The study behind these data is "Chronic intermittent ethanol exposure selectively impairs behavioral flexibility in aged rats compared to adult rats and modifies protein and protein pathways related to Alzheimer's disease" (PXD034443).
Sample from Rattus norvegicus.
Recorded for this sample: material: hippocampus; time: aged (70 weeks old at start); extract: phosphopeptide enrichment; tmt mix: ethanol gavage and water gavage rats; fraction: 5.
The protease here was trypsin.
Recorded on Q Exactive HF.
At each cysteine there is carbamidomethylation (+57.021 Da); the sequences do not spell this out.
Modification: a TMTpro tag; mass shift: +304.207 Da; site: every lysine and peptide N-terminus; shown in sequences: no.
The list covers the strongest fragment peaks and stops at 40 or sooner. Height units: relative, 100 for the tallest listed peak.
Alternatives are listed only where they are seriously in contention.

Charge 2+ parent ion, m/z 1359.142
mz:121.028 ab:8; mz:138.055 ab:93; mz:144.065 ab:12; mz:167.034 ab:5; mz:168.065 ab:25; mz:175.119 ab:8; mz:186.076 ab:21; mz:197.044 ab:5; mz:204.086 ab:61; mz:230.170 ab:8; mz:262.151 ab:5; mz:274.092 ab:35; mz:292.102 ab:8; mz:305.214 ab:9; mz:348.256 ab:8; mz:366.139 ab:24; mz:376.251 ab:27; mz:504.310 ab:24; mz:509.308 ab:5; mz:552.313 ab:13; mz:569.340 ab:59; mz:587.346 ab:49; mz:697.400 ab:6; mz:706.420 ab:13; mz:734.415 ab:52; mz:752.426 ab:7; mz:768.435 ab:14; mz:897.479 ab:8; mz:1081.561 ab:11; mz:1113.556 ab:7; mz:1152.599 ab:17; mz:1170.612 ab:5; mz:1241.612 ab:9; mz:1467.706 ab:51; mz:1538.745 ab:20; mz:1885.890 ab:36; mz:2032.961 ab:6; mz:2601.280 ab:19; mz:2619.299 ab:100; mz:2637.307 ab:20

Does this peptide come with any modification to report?
Yes, list phosphorylation on T3.

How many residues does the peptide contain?
Peptide length = 21 residues.

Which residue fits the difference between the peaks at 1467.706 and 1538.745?
gap=71.039; residue=alanine (A); residue mass=71.037

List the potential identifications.
AQT[+79.9663]FPSYAPEQSEEAQPPLSR
Reliability: 99%

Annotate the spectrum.
175.119 [y1], 262.151 [y2], 569.340 [y5], 697.400 [y6], 768.435 [y7], 897.479 [y8], 1113.556 [y10], 1241.612 [y11], 1467.706 [y13], 1538.745 [y14], 1885.890 [y17], 2032.961 [y18], 376.251 [b1], 504.310 [b2], 552.313 [y5-NH3], 587.346 [b3-H3PO4], 734.415 [b4-H3PO4], 1081.561 [b7-H3PO4], 1152.599 [b8-H3PO4], 348.256 [a1], 305.214 [tag ion]

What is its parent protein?
Docking protein 6 (Dok6, F1M038), residues 297 to 317.

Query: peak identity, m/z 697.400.
m/z: 697.400 | Ion: y6 | Description: the last 6 residues (QPPLSR), charge 1+

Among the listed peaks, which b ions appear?
b1 and b2.